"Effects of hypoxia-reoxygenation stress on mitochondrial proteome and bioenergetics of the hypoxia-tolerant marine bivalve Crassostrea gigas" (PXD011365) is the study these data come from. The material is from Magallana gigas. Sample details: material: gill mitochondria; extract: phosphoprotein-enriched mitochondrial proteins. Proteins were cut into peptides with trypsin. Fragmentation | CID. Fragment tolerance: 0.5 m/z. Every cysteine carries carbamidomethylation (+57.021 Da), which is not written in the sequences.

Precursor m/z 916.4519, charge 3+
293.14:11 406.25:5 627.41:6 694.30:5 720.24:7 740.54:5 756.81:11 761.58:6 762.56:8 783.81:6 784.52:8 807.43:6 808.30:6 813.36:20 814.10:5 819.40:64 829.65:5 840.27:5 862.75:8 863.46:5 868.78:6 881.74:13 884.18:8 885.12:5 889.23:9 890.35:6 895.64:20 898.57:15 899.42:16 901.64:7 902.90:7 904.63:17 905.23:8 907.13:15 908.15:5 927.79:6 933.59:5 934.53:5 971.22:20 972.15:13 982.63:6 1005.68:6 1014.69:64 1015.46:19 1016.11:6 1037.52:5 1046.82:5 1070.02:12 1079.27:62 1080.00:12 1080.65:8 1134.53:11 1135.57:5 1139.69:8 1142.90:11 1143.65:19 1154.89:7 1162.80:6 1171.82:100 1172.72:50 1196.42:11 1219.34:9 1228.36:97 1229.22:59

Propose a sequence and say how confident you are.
{"YELGQESSSSLSNLSKDEVM[+15.9949]TVVTK": 0.99}

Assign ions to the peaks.
- 293.14: b2
- 406.25: b3
- 694.30: y6
- 720.24: b6
- 740.54: y13++
- 807.43: b7
- 819.40: y23+++
- 884.18: y16++
- 904.63: b17-H2O++ or y8-H2O
- 971.22: y18++
- 1014.69: y19++
- 1037.52: y9
- 1070.02: y20-H2O++
- 1079.27: y20++
- 1134.53: y21-NH3++ or y21-H2O++
- 1171.82: y22++
- 1219.34: y23-H2O++
- 1228.36: y23++

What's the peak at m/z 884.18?
The peak at m/z 884.18 is y16++: the last 16 residues (SLSNLSKDEVMTVVTK), charge 2+.

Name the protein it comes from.
NADH dehydrogenase [ubiquinone] 1 alpha subcomplex subunit 2 (A0A8W8LC85), residues 68 to 92; number of other genes with the same peptide: 1.

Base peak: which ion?
The ion y22++ accounts for m/z 1171.82: the last 22 residues (GQESSSSLSNLSKDEVMTVVTK), charge 2+.